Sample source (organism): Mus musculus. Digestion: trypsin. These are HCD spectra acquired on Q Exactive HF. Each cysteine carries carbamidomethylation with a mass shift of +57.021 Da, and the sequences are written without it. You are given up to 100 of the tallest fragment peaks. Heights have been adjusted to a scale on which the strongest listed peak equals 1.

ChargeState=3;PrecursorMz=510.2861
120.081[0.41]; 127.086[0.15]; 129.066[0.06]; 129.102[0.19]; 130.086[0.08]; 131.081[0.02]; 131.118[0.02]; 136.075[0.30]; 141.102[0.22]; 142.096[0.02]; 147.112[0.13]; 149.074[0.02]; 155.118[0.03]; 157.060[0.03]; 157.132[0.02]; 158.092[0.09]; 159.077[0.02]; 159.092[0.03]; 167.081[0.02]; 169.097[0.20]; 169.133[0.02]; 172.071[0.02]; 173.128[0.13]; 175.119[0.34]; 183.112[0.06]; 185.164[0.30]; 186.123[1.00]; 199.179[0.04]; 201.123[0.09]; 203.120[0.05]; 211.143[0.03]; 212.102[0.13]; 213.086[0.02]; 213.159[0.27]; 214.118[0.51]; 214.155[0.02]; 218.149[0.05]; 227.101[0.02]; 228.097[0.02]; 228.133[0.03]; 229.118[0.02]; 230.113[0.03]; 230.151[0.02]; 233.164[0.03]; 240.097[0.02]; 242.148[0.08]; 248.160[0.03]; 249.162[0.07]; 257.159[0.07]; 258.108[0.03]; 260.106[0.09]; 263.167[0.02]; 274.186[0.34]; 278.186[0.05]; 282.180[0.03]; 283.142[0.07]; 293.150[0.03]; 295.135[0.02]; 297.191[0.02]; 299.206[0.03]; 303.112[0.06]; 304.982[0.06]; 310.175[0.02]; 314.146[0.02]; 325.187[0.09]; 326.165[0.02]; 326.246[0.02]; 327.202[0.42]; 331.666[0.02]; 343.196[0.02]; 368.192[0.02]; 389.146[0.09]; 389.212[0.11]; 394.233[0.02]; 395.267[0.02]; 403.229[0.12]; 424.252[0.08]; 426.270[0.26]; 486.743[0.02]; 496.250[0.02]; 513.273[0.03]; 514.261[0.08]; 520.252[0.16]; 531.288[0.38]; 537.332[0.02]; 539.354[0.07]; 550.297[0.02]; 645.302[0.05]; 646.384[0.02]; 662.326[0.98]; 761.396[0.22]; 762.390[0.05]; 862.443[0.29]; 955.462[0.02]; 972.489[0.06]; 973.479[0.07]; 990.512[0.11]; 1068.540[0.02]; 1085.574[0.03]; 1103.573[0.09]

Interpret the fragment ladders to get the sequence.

Given a precursor m/z of 510.2861 and a charge of 3+, the neutral mass equals 1527.836 Da.

Reading the y ions from the C-terminus, with water plus a proton (19.018) as the start:
y1 175.119: +156.101 = R
y2 274.186: +99.067 = V
y3 403.229: +129.043 = E
y4 531.288: +128.059 = Q
y5 662.326: +131.038 = M
y6 761.396: +99.070 = V
y7 862.443: +101.047 = T
Final y -> MH+: 666.40 = an unassigned stretch

The b series is read from the N-terminus and starts from a proton (1.007):
b2 214.118: +213.111 = a gap that could be G + R, or N + V
b3 327.202: +113.084 = L/I
b4 426.270: +99.068 = V
b5 539.354: +113.084 = L/I

Joining the ladders at b 539.354 and y 862.443: 128.05 = Q

Putting the steps together: [213.111]LVLQTVMQEVR. This is not a full sequence. Any L could be I.

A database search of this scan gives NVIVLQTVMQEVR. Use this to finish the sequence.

NV accounts for the 213.111 gap (calc. 213.111).
Peptide mass: 1527.844 Da (calculated).

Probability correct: 99%
Matched peaks: y1-NH3 at 158.092; int TV-CO at 173.128; y1 at 175.119; int TV-H2O at 183.112; int VI-CO at 185.164; a2 at 186.123; int TV at 201.123; int QT-H2O at 212.102; int VI at 213.159; b2 at 214.118; int LQ-CO at 214.155; int EV at 229.118; int QT at 230.113; int QE-H2O at 240.097; int LQ at 242.148; y2-NH3 at 257.159; int QE at 258.108; int MQ at 260.106; y2 at 274.186; a3 at 299.206; b3-NH3 at 310.175; int LQT-H2O at 325.187; int IVL at 326.246; b3 at 327.202; y5(2+) at 331.666; int LQT at 343.196; int MQE at 389.146; y3 at 403.229; b4 at 426.270; y4-H2O at 513.273; y4-NH3 at 514.261; y4 at 531.288; b5 at 539.354; y5-NH3 at 645.302; y5 at 662.326; y6 at 761.396; y7 at 862.443; y8-H2O at 972.489; y8-NH3 at 973.479; y9-H2O at 1085.574